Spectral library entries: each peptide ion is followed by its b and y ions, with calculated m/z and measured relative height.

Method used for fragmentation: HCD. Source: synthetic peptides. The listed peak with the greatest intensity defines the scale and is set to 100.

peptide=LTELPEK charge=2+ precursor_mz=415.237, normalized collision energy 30
147.113	11	y1
215.139	14	b2
276.155	4	y2
344.182	4	b3
358.695	2	y6²⁺
373.208	100	y3
486.292	24	y4
615.335	30	y5
716.383	56	y6

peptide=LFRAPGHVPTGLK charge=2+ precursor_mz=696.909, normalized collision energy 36
147.113	57	y1
260.197	10	y2
317.218	24	y3
376.227	50	y7²⁺
390.219	52	b7²⁺
417.261	11	b3
418.266	23	y4
439.753	27	b8²⁺
488.298	7	b4
515.319	100	y5
614.387	10	y6
751.446	17	y7
779.431	67	b7
878.500	87	b8

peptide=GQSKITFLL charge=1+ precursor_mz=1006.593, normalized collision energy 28
273.119	14	b3
401.214	19	b4
514.298	77	b5
615.346	42	b6
762.414	64	b7
875.499	100	b8

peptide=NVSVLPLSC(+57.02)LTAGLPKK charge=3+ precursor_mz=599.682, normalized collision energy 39
147.113	17	y1
214.119	54	b2
275.208	12	y2
301.151	9	b3
372.261	100	y3
400.219	7	b4
485.345	6	y4
494.286	2	y9²⁺
513.303	6	b5
537.802	6	y10²⁺
542.366	24	y5
594.344	7	y11²⁺
610.356	4	b6
613.403	20	y6
642.871	48	y12²⁺
699.413	7	y13²⁺
714.451	33	y7
827.535	14	y8
987.566	14	y9
1074.598	40	y10
1187.682	13	y11
1284.734	36	y12
1397.818	2	y13

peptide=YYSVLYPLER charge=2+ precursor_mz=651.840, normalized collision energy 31
175.119	8	y1
304.162	2	y2
327.134	23	b2
339.184	1	y5²⁺
414.166	12	b3
417.246	1	y3
513.234	1	b4
514.298	37	y4
626.318	1	b5
677.362	53	y5
790.446	60	y6
889.514	20	y7
976.546	100	y8
1139.609	9	y9

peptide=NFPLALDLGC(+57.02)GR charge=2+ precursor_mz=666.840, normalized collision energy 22
175.119	1	y1
232.140	3	y2
262.119	42	b2
359.171	11	b3
392.171	3	y3
449.193	14	y4
472.255	5	b4
536.284	100	y10²⁺
543.293	10	b5
562.277	8	y5
609.819	1	y11²⁺
656.377	4	b6
677.304	17	y6
771.404	1	b7
790.388	15	y7
861.425	14	y8
884.488	2	b8
974.509	3	y9
1071.562	30	y10

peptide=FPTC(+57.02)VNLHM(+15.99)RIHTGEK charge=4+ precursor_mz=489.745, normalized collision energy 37
147.113	88	y1
245.128	16	b2
276.155	10	y2
333.177	57	y3
420.738	10	y7²⁺
434.225	100	y4
494.256	11	y8²⁺
562.785	50	y9²⁺
571.283	57	y5
571.284	57	y14³⁺
619.327	15	y10²⁺
676.349	61	y11²⁺
684.367	12	y6
725.883	61	y12²⁺
805.898	14	y13²⁺
840.469	12	y7
856.422	10	y14²⁺

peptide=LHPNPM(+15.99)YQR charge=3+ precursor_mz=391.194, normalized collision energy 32
175.119	26	y1
251.150	100	b2
280.153	4	b5²⁺
303.178	20	y2
348.203	2	b3
355.668	28	y5²⁺
462.246	64	b4
466.241	89	y3
559.299	3	b5
613.276	18	y4
706.334	1	b6
710.329	6	y5
824.372	2	y6

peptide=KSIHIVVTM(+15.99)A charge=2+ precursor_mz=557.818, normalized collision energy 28
237.090	90	y2
329.218	8	b3
338.138	100	y3
339.719	10	b6²⁺
389.253	11	b7²⁺
437.206	24	y4
439.777	29	b8²⁺
466.277	26	b4
513.294	64	b9²⁺
536.275	34	y5
579.361	52	b5
678.430	58	b6
777.498	88	b7
786.418	6	y7
878.546	49	b8
986.534	8	y9

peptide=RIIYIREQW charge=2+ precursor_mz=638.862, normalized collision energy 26
205.097	100	y1
270.192	10	b2
333.156	10	y2
383.277	29	b3
408.266	49	b6²⁺
472.787	77	b7²⁺
659.424	49	b5
731.383	7	y5
894.447	19	y6
1007.531	27	y7
1120.615	64	y8

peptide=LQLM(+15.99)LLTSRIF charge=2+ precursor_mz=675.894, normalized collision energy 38
166.086	6	y1
242.150	100	b2
279.170	3	y2
355.234	24	b3
435.271	6	y3
498.781	1	y8²⁺
502.269	10	b4
522.303	20	y4
536.813	1	b9²⁺
615.353	2	b5
623.351	63	y5
736.435	62	y6
849.519	68	y7
996.555	20	y8
1072.618	1	b9
1109.639	19	y9
1237.697	1	y10

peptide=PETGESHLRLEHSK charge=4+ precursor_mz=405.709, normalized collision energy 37
147.113	61	y1
227.103	67	b2
234.145	100	y2
328.150	13	b3
340.530	12	y8³⁺
371.204	31	y3
385.172	12	b4
385.219	8	y6²⁺
441.761	28	y7²⁺
510.291	35	y8²⁺
553.807	30	y9²⁺
613.330	9	y5
618.328	9	y10²⁺
625.312	11	b11²⁺
646.839	53	y11²⁺
697.363	12	y12²⁺
769.432	10	y6
882.516	19	y7
1019.574	7	y8
1106.607	11	y9